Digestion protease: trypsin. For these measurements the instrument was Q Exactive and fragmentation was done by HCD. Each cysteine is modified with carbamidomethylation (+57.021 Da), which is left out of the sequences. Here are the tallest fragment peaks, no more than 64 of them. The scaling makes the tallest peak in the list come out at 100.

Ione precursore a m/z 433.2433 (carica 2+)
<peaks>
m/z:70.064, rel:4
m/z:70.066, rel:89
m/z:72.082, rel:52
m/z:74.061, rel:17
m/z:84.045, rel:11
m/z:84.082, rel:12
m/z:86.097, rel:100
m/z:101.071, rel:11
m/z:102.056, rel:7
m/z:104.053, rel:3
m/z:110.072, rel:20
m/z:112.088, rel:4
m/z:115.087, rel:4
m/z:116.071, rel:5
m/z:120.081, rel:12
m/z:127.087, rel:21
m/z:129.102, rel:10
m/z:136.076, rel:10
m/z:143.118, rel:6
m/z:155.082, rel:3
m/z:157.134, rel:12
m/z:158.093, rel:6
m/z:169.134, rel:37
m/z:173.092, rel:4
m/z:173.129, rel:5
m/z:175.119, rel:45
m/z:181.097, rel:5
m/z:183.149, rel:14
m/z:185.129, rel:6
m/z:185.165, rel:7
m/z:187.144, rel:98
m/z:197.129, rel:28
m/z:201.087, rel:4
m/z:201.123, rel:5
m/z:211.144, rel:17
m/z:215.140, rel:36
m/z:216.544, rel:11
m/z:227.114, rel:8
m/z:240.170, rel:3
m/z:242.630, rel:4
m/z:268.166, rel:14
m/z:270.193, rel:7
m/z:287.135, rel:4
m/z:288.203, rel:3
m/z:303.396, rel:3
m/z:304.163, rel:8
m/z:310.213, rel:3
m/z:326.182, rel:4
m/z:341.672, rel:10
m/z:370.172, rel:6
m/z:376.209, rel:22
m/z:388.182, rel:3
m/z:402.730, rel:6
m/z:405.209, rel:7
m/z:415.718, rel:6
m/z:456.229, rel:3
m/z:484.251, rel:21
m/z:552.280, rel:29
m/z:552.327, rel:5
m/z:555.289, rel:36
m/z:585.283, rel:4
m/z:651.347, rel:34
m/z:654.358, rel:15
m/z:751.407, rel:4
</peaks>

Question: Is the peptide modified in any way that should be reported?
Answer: Negative.

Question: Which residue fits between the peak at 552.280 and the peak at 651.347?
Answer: Spacing 99.067 -> valine (V), residue mass 99.068.

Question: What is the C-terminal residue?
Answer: The residue is arginine (R).

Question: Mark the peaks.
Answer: Imm-V at 72.082, a1 at 74.061, Imm-E-H2O at 84.045, Imm-L/I at 86.097, Imm-E at 102.056, Imm-R-NH3 at 112.088, Imm-F at 120.081, y1-NH3 at 158.093, y1 at 175.119, a2 at 187.144, b2-H2O at 197.129, b2 at 215.140, y2-NH3 at 287.135, y2 at 304.163, y3-NH3 at 388.182, y3 at 405.209, y4 at 552.280, y5 at 651.347

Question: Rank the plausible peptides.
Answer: TLVFTER
Match confidence: confident, 99%
Other contenders: none